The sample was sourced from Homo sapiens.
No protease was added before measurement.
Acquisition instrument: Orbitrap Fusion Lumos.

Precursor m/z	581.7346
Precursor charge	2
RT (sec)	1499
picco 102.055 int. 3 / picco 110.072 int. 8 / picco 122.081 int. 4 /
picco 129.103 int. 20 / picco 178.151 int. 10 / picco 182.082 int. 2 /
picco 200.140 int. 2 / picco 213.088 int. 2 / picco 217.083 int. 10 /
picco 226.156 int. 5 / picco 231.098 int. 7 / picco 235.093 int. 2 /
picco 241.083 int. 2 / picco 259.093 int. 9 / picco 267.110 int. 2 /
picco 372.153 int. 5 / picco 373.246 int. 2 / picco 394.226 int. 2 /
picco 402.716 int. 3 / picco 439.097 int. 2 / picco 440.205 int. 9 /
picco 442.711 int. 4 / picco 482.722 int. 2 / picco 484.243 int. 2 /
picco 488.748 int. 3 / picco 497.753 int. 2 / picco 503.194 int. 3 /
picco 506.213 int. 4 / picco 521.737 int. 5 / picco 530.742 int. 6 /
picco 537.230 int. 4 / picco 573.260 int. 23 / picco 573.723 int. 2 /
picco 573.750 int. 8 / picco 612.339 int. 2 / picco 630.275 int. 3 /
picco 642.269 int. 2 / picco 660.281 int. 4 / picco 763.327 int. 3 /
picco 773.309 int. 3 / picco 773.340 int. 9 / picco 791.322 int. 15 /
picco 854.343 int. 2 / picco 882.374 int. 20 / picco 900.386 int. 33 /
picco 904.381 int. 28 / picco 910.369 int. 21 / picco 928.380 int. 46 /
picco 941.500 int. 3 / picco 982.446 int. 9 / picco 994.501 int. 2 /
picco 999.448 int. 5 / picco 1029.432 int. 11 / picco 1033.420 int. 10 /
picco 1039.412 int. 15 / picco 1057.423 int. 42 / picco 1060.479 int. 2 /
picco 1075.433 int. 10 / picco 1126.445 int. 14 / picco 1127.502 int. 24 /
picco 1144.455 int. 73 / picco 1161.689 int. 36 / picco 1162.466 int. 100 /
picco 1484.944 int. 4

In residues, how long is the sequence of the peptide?
It has 9 residues.

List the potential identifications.
EEMNRMHES (firm)

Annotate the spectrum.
{"235.093": "y2", "372.153": "y3", "503.194": "y4", "773.340": "y6", "904.381": "y7", "1033.420": "y8", "259.093": "b2", "660.281": "b5", "791.322": "b6", "928.380": "b7", "1057.423": "b8", "217.083": "y2-H2O", "241.083": "b2-H2O", "642.269": "b5-H2O", "773.309": "b6-H2O", "910.369": "b7-H2O", "1039.412": "b8-H2O", "102.055": "a1", "231.098": "a2", "763.327": "a6", "900.386": "a7", "1029.432": "a8", "1162.466": "prec", "110.072": "imm(H)"}